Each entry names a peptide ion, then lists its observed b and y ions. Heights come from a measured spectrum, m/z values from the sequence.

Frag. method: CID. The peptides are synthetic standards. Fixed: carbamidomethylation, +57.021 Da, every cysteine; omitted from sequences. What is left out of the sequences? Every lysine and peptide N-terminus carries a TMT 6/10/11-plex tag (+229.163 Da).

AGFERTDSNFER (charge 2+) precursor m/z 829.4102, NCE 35
358.229[1.2] [b2]
434.693[2.5] [y7++]
451.230[3.8] [y3]
503.761[10.0] [b7++]
505.297[5.0] [b3]
547.277[2.5] [b8++]
565.273[3.8] [y4]
604.299[2.5] [b9++]
634.340[23.8] [b4]
652.305[95.0] [y5]
677.833[2.5] [b10++]
742.354[35.0] [b11++]
767.332[15.0] [y6]
790.441[8.8] [b5]
868.380[3.8] [y7]
891.489[1.2] [b6]
1006.516[100.0] [b7]
1024.481[10.0] [y8]
1093.548[2.5] [b8]
1207.590[2.5] [b9]
1300.592[2.5] [y10]
1354.659[2.5] [b10]
1483.702[22.5] [b11]

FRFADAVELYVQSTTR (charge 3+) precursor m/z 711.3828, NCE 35
267.173[3.0] [b2++]
276.167[2.0] [y2]
340.708[4.0] [b3++]
376.226[14.0] [b4++]
377.239[8.0] [b1]
433.740[100.0] [b5++]
464.246[15.0] [y4]
469.258[15.0] [b6++]
484.264[1.0] [y8++]
518.792[31.0] [b7++]
533.340[2.0] [b2]
583.314[72.0] [b8++]
592.305[35.0] [y5]
598.320[6.0] [y10++]
633.838[3.0] [y11++]
639.856[87.0] [b9++]
680.408[7.0] [b3]
691.373[42.0] [y6]
721.388[41.0] [b10++]
751.445[3.0] [b4]
770.922[27.0] [b11++]
800.404[2.0] [y14++]
834.951[19.0] [b12++]
854.437[47.0] [y7]
866.472[7.0] [b5]
878.455[7.0] [y15++]
928.991[2.0] [b14++]
937.509[7.0] [b6]
967.521[26.0] [y8]
979.515[6.0] [b15++]
1036.578[7.0] [b7]
1096.563[17.0] [y9]
1165.620[10.0] [b8]
1195.632[4.0] [y10]
1266.669[37.0] [y11]
1278.704[7.0] [b9]
1441.768[3.0] [b10]

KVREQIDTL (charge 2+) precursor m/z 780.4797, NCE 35
486.324[2.0] [b4++]
550.353[4.0] [b5++]
587.428[2.0] [b1]
606.895[3.0] [b6++]
664.409[100.0] [b7++]
714.932[6.0] [b8++]
973.531[2.0] [y8]

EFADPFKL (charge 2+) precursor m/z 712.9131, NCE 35
359.213[8.0] [b1]
489.360[5.0] [y2]
506.281[5.0] [b2]
533.810[2.0] [y7++]
577.318[7.0] [b3]
636.428[2.0] [y3]
647.366[20.0] [b7++]
692.345[100.0] [b4]
733.481[95.0] [y4]
848.508[4.0] [y5]
919.545[3.0] [y6]
936.466[2.0] [b6]
1066.613[5.0] [y7]

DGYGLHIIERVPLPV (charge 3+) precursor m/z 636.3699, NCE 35
215.139[9.0] [y2]
345.197[1.0] [b1]
425.276[1.0] [y4]
436.727[21.0] [b6++]
461.790[1.0] [y8++]
493.269[15.0] [b7++]
549.811[6.0] [b8++]
565.282[19.0] [b3]
586.861[7.0] [y10++]
614.332[6.0] [b9++]
622.303[4.0] [b4]
680.445[2.0] [y6]
692.383[7.0] [b10++]
735.387[15.0] [b5]
741.917[19.0] [b11++]
781.956[1.0] [y14++]
790.443[5.0] [b12++]
809.488[7.0] [y7]
846.985[100.0] [b13++]
872.446[2.0] [b6]
922.572[17.0] [y8]
1035.656[6.0] [y9]

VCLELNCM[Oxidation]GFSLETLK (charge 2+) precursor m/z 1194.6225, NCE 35
376.276[50.0] [y1]
489.269[50.0] [b2]
590.407[50.0] [y3]
602.353[37.5] [b3]
719.450[25.0] [y4]
731.396[100.0] [b4]
832.534[25.0] [y5]
844.480[62.5] [b5]
919.566[62.5] [y6]
958.523[75.0] [b6]
1030.507[12.5] [y15++]
1066.635[25.0] [y7]
1118.554[50.0] [b7]
1123.656[50.0] [y8]
1270.691[12.5] [y9]
1430.722[25.0] [y10]
1469.679[25.0] [b10]
1544.765[25.0] [y11]
1657.849[25.0] [y12]
1798.838[25.0] [b13]
1899.885[12.5] [b14]

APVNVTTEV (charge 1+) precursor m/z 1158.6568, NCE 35
398.260[2.0] [b2]
497.328[11.0] [b3]
611.371[39.0] [b4]
662.336[1.0] [y6]
710.440[57.0] [b5]
811.488[38.0] [b6]
858.457[26.0] [y8]
912.535[30.0] [b7]
1041.578[100.0] [b8]